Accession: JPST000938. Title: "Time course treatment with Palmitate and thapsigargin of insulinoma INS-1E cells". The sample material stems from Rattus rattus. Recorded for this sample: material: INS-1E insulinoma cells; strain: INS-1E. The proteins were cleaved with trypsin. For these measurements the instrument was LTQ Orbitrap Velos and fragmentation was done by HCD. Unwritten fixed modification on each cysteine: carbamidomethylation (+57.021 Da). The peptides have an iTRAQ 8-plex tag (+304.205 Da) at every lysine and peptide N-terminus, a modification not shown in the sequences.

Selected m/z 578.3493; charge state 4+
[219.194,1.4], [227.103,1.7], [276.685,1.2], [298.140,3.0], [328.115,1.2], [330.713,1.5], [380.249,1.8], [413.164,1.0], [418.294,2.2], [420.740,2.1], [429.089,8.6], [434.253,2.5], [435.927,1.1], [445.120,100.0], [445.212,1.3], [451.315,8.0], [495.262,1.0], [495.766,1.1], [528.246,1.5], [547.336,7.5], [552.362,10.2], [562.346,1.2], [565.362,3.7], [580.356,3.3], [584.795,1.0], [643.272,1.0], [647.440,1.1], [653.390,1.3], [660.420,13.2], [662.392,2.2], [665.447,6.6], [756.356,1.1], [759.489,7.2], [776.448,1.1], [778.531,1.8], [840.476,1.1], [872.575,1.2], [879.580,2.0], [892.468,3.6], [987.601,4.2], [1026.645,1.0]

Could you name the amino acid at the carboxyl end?
Lysine (K)

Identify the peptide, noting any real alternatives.
ELLVLDPEAFTILTK
How sure: very high, 99%
Alternative assignments: nothing close

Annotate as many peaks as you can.
m/z 276.685: y2++
m/z 298.140: internal-PEA
m/z 413.164: internal-DPEA
m/z 434.253: b1
m/z 445.212: internal-PEAF
m/z 451.315: y1
m/z 547.336: b2
m/z 552.362: y2
m/z 647.440: y3-H2O
m/z 653.390: y9-H2O++
m/z 660.420: b3
m/z 662.392: y9++
m/z 665.447: y3
m/z 759.489: b4
m/z 776.448: y11++
m/z 778.531: y4
m/z 872.575: b5
m/z 879.580: y5
m/z 987.601: b6
m/z 1026.645: y6

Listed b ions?
b1, b2, b3, b4, b5 and b6.

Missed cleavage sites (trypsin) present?
The peptide contains none.

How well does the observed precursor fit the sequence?
We calculate m/z 578.3500, so the error is -1.2 ppm.

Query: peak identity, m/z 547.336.
The identity of the m/z 547.336 peak is b2: the first 2 residues (EL), charge 1+.